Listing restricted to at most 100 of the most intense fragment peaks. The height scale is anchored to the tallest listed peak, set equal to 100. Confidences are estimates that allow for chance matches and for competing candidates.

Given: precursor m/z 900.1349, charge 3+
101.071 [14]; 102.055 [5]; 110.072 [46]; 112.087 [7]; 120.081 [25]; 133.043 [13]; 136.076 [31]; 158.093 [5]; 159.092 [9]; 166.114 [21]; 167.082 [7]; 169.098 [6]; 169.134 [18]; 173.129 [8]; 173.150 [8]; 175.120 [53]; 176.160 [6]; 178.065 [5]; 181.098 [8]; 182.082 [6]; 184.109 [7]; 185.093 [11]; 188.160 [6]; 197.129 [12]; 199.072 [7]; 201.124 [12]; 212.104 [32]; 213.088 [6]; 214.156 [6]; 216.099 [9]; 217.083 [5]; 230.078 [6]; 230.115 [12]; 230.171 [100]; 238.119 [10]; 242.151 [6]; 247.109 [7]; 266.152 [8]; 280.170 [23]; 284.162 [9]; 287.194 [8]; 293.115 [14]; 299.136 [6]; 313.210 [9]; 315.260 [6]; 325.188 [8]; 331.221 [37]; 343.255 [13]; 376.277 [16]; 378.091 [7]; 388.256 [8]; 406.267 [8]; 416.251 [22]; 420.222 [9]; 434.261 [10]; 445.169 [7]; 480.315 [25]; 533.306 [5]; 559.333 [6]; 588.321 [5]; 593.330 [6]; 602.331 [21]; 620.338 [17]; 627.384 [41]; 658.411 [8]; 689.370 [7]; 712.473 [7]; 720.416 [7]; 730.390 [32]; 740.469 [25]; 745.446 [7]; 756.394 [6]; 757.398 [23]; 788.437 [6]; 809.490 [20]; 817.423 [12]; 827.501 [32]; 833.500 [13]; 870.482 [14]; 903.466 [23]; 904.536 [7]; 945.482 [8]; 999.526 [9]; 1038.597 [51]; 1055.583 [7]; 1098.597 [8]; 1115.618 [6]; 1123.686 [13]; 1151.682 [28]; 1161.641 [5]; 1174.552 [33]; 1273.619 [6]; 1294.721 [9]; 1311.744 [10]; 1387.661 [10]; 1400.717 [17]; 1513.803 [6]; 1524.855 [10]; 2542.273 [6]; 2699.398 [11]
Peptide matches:
1) (tmt)-WWQSQNDVNPVSLQLDLDRR (prob. 0.99)
PTMs: a TMT 6/10/11-plex tag on the N-terminus | Molecular formula: C116[13C]4H185N34[15N]O36 | Theoretical neutral mass: 2697.3826 Da | Error: +0.1 ppm | Explained intensity: 36% | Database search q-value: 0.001 | From protein: Laminin subunit beta-3 (LAMB3, Q13751) | Protein positions: 94-113 | Observed mass: 2697.383 Da
Peaks accounted for:
m/z 175.120: y1 +R
m/z 331.221: y2 +R
m/z 166.114: y2^2
m/z 559.333: y4 +LD
m/z 280.170: y4^2
m/z 1115.618: y9
m/z 1311.744: y11 +PV
m/z 1524.855: y13 +VN
m/z 416.251: b1 +(tmt)-W
m/z 602.331: b2 +W
m/z 730.390: b3 +Q
m/z 817.423: b4 +S
m/z 945.482: b5 +Q
m/z 1174.552: b7 +ND
m/z 1273.619: b8 +V
m/z 1387.661: b9 +N
m/z 158.093: y1-NH3
m/z 313.210: y2-H2O
m/z 1098.597: y9-NH3
m/z 1294.721: y11-NH3
m/z 388.256: a1
m/z 266.152: int PVS-H2O
m/z 284.162: int PVS
m/z 445.169: int SQND
m/z 101.071: Q immonium
m/z 112.087: R-NH3 immonium
m/z 159.092: W immonium
m/z 230.171: whole tag

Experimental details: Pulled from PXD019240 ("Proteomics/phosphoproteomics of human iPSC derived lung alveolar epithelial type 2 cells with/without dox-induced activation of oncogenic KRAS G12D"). The sample analysed here came from Homo sapiens. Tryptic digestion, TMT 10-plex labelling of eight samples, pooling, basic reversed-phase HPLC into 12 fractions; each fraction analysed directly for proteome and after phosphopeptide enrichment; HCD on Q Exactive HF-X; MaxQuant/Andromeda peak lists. Conditions of this sample: strain: iPSC line with NKX2-1 GFP and SFTPC tdTomato reporters; material: iPSC-derived alveolar epithelial type 2 cells; genotype: doxycycline-inducible KRAS G12D in AAVS1; extract: whole proteome; tmt mix: doxycycline vs vehicle. enzyme=trypsin. The measurements were made on Q Exactive HF-X. Where isotope peaks gave a fragment's charge, it was converted to its singly charged m/z.